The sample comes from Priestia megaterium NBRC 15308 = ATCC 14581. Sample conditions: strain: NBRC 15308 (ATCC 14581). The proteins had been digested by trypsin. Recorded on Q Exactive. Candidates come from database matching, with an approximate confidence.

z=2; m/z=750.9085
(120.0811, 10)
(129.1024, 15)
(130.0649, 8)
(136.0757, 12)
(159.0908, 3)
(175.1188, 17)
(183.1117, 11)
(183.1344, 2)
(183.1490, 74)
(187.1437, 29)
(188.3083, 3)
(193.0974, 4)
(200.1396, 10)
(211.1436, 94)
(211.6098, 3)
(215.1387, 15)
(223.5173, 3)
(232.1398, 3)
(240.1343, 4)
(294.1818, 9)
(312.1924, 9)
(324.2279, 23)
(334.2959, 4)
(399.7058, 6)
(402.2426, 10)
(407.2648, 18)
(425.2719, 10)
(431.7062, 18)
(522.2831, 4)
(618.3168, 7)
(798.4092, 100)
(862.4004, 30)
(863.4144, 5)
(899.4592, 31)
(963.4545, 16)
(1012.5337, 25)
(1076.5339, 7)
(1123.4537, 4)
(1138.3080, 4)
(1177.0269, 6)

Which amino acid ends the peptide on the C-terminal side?
R (arginine).

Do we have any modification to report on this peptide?
Yes. Modification(s): oxidation on M8.

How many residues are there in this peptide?
14 residues in total.

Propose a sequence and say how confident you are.
1) TLPLLTPM[Oxidation]SEVAGR [99%]

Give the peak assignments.
175.1188 [y(1)], 232.1398 [y(2)], 402.2426 [y(4)], 618.3168 [y(6)], 862.4004 [y(8)], 431.7062 [y(8) 2+], 963.4545 [y(9)], 1076.5339 [y(10)], 215.1387 [b(2)], 312.1924 [b(3)], 425.2719 [b(4)], 798.4092 [y(8)-CH4SO], 399.7058 [y(8)-CH4SO 2+], 899.4592 [y(9)-CH4SO], 1012.5337 [y(10)-CH4SO], 294.1818 [b(3)-H2O], 407.2648 [b(4)-H2O], 187.1437 [a(2)], 324.2279 [internal-LPL]

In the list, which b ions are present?
b2, b3 and b4.